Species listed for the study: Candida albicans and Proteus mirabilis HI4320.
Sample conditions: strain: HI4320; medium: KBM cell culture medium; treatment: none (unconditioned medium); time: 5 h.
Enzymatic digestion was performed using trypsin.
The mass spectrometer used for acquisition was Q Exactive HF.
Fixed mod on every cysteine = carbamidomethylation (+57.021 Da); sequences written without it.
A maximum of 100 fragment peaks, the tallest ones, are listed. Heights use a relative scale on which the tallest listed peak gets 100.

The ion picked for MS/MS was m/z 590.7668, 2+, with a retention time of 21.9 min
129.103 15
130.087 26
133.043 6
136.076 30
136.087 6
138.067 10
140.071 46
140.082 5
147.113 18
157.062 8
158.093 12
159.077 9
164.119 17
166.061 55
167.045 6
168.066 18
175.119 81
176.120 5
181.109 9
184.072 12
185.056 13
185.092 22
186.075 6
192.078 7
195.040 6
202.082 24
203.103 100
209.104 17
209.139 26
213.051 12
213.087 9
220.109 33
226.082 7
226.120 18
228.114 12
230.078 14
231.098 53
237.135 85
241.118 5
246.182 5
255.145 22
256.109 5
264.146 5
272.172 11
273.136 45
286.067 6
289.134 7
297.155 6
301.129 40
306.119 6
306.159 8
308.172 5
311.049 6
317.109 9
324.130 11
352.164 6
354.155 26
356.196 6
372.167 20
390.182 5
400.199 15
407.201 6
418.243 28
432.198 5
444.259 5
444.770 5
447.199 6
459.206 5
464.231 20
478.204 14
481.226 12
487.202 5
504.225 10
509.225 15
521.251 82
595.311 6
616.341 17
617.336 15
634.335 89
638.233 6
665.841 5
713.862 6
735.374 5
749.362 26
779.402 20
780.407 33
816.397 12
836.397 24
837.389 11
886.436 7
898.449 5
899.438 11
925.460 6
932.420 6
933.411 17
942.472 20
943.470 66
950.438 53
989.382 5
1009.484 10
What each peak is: y(1) = 175.119, y(2) = 306.159, y(4) = 464.231, y(5) = 521.251, y(6) = 634.335, y(7) = 749.362, y(8) = 836.397, y(9) = 950.438, b(2) = 231.098, y(1)-NH3 = 158.093, y(2)-NH3 = 289.134, y(3)-NH3 = 390.182, y(4)-NH3 = 447.199, y(5)-NH3 = 504.225, y(9)-H2O = 932.420, y(9)-NH3 = 933.411, b(2)-H2O = 213.087, b(10)-NH3 = 989.382, a(2) = 203.103, internal-NSD = 317.109
Best match: TENSDLGGTMR
Posterior probability: 99%
PTMs: none
Monoisotopic mass: 1179.5190 Da
Precursor mass error: +0.0 ppm
Explained intensity: 34%
Organism: Proteus mirabilis
Order taken from the database: T1-E2, G8-T9
Further peaks fit a co-eluting peptide: VHYYTAATPR (2+, m/z 589.80): b(2) = 237.135, y(2) = 272.172, b(3) = 400.199, y(4) = 444.259, y(6) = 616.341, y(7) = 779.402, y(8) = 942.472